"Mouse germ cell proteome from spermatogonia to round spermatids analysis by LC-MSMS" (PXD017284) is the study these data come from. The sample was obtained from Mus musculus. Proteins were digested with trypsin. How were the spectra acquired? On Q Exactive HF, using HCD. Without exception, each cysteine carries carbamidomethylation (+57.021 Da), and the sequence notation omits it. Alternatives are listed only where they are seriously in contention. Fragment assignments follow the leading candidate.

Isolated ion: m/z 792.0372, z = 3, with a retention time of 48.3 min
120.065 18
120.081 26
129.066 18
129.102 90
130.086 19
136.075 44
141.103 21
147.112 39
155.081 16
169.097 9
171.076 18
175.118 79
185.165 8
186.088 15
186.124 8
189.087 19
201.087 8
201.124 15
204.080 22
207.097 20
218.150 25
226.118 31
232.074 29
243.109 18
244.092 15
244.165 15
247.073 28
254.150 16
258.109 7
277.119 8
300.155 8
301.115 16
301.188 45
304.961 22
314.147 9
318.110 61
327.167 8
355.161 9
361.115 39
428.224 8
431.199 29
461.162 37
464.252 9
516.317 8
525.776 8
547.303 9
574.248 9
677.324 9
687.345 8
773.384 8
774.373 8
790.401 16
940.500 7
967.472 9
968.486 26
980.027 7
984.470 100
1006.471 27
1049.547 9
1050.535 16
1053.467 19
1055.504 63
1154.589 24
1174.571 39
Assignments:
120.065,y1
207.097,y2
677.324,y6
790.401,y7
1006.471,y9
1174.571,y11
189.087,y2-18
773.384,y7-17
254.150,b3-18
244.165,a3
Possible sequences: {"GTISENQAVGAGDPASELRDQAST": 0.90}
Modified residues: none; Monoisotopic mass: 2373.1044 Da; Precursor error: -6.2 ppm; Bond coverage: 6 of 23; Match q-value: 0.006; Neutral mass: 2373.090 Da; Order taken from the database: G1-D13, P14-A15, S16-E17, R19-A22